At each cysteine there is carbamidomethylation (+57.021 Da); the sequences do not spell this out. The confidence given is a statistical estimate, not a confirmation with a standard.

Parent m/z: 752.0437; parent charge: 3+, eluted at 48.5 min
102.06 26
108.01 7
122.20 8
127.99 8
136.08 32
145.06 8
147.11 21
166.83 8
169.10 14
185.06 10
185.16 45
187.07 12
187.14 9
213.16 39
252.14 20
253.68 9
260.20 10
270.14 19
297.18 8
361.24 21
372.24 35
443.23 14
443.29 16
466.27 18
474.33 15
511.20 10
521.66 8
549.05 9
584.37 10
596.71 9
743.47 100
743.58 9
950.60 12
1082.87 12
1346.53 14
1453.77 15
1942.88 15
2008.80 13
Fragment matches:
m/z 147.11: y1 +K
m/z 260.20: y2 +I
m/z 361.24: y3 +T
m/z 474.33: y4 +I
m/z 743.47: y7 +PAT
m/z 372.24: y7++
m/z 213.16: b2 +VL
m/z 185.16: a2
m/z 145.06: internal SG
m/z 169.10: internal PA
m/z 187.07: internal GE
m/z 252.14: internal TPA-H2O
m/z 270.14: internal TPA
m/z 102.06: immonium E
m/z 136.08: immonium Y
Interpretation: VLYGTNTASGEDDSTPATITIK - probable
PTMs: none | Calculated mass: 2253.1012 Da | Mass error: +3.6 ppm | Matched intensity: 62% | Bond coverage: 6 of 21 | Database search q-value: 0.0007 | Protein match: Lipoprotein (HMPREF9195_01444, A0AA87NQL0) | Measured neutral mass: 2253.109 Da | Order taken from the database: V1-L2, Y3-T15, P16-T18

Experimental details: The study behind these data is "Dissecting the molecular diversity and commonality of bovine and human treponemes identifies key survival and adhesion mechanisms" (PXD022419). Conditions of this sample: material: cell pellet. Peptides were produced with trypsin as the protease. The spectra were recorded on Q Exactive.